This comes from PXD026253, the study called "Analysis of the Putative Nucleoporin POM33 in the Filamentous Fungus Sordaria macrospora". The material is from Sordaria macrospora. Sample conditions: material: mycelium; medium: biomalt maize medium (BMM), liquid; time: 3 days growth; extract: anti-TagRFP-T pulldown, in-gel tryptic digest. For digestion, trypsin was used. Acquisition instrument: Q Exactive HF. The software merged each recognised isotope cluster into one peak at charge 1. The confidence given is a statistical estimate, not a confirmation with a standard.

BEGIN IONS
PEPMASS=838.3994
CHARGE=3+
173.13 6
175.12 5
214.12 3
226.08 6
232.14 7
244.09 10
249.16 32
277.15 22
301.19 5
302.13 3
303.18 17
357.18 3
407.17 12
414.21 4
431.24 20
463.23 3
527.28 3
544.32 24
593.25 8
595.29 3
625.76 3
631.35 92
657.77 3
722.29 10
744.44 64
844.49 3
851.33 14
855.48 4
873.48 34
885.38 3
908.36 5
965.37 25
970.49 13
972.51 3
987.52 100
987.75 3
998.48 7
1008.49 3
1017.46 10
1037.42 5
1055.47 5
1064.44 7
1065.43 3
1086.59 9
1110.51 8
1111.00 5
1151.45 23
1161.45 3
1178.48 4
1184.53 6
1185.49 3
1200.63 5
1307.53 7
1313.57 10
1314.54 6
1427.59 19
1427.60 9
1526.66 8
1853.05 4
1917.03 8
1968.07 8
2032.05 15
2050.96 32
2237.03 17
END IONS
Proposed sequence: LYWPGHDWEENVNELSLQAGR [very strong]
Chemical formula: C113H161N31O35
Mass error: -0.3 ppm
Share of listed intensity explained: 75%
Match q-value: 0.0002
Taxon: Sordaria macrospora
Neutral mass: 2512.176 Da
Peak identities: y9 987.52; y6 631.35; y7 744.44; y8 873.48; a2 249.16; y18 2050.96; y5 544.32; b2 277.15; y4 431.24; y19 2237.03; y3 303.18; y9-NH3 970.49; int. PGHD 407.17; y18-NH3++ 1017.46; b10 1313.57; int. EN 244.09; int. PGHDWE 722.29; y10 1086.59; b11 1427.60; b12 1526.66; int. PGHDW 593.25; y19-NH3++ 1110.51; y2 232.14; b9 1184.53; int. EN-H2O 226.08; y1 175.12; y11 1200.63; b8 1055.47; y8-H2O 855.48; y4-NH3 414.21; b3 463.23; int. NEL 357.18; int. NV 214.12; b14++ 885.38